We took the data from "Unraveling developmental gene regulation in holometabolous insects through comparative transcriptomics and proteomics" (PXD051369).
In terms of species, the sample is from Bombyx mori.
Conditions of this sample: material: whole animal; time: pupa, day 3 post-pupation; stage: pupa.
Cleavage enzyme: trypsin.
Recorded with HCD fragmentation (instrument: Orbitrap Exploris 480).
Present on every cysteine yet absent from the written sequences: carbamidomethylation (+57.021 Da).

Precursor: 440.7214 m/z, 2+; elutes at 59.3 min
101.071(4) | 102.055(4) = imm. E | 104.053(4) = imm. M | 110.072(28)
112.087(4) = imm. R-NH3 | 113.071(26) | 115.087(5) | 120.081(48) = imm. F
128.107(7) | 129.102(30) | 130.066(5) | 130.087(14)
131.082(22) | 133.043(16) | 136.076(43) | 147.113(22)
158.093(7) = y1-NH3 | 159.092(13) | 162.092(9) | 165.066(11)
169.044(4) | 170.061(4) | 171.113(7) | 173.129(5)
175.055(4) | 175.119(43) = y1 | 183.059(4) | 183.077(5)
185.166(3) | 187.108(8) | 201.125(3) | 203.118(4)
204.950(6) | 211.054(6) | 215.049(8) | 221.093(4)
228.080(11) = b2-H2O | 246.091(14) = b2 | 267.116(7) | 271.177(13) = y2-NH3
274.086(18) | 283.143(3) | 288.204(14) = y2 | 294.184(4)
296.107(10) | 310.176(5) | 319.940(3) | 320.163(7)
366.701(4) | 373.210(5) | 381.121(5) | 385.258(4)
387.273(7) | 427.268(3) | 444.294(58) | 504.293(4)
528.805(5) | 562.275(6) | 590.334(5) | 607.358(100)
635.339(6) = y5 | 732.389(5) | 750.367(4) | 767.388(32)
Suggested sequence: NMEAFLR
Match confidence: 0.70
Other candidates: something unlisted (0.30)